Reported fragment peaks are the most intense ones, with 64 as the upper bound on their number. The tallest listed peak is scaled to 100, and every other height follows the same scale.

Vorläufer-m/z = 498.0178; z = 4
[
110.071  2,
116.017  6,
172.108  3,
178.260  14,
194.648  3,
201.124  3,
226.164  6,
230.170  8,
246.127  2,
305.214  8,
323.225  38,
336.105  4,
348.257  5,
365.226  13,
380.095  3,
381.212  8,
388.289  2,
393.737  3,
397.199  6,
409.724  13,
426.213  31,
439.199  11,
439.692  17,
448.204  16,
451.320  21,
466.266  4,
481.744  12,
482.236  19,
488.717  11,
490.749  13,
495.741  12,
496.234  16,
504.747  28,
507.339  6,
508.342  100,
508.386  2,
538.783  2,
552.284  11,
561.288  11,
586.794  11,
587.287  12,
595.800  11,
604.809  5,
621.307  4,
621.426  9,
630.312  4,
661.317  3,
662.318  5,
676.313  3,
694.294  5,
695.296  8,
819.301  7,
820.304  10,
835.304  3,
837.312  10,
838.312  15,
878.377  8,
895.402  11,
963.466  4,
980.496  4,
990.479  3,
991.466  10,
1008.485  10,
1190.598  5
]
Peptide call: QASHREEGILSC(cam)IGK(tmtpro) - 0.99
Formula: C77[13C]7H142N24[15N]2O27S; Precursor error: -0.7 ppm; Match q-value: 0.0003; Protein: Titin (Ttn, A2ASS6); Location: 34887-34901; Organism: Mus musculus; Neutral mass: 1988.042 Da; Order taken from the database: Q1-G8
Explained peaks: {"110.071": "immonium H", "172.108": "a2", "201.124": "int. LS", "226.164": "y1^2+", "305.214": "intact tag", "439.199": "b8-H2O^2+", "439.692": "b8-NH3^2+", "448.204": "b8^2+", "451.320": "y1", "495.741": "b9-H2O^2+", "496.234": "b9-NH3^2+", "504.747": "b9^2+", "508.342": "y2", "552.284": "b10-H2O^2+", "561.288": "b10^2+", "595.800": "b11-H2O^2+", "604.809": "b11^2+", "621.426": "y3", "676.313": "b12-NH3^2+", "878.377": "b8-NH3", "895.402": "b8", "980.496": "a9", "990.479": "b9-H2O", "991.466": "b9-NH3", "1008.485": "b9", "1190.598": "b11-H2O"}

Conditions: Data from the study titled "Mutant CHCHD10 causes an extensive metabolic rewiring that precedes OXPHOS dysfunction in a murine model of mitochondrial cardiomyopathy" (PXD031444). The sample material stems from Mus musculus. Sample conditions: material: heart. Proteins were proteolysed with trypsin. Fragmentation: HCD; instrument: Orbitrap Fusion Lumos.